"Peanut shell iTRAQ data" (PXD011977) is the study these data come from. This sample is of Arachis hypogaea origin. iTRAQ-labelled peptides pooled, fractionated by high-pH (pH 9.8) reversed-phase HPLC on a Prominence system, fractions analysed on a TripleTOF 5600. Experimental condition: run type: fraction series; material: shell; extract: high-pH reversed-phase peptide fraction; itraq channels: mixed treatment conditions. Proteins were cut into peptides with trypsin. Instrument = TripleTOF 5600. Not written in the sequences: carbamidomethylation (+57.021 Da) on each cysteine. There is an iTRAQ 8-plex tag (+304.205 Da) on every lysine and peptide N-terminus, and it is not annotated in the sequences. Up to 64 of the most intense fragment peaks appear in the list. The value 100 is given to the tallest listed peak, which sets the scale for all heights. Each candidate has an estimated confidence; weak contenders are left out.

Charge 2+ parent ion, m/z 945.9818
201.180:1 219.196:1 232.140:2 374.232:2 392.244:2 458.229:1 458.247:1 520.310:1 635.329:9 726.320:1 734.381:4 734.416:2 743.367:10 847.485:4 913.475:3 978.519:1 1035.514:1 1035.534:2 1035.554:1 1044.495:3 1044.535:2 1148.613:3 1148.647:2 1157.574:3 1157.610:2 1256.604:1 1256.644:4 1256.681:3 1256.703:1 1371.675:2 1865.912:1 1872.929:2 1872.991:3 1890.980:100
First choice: SQDVIMGLPTSPEGR
Estimated confidence: 99%
Theoretical neutral mass: 1889.9824 Da
Stretches of unproven order: P9-S11, P12-E13, G14-R15
Peak identities: 232.140 y2 | 392.244 b1 | 458.229 y4 | 520.310 b2 | 635.329 b3 | 726.320 y7-NH3 | 734.381 b4 | 743.367 y7 | 847.485 b5 | 913.475 y9 | 978.519 b6 | 1035.554 b7 | 1044.495 y10 | 1148.613 b8 | 1157.610 y11 | 1256.681 y12 | 1371.675 y13 | 1890.980 parent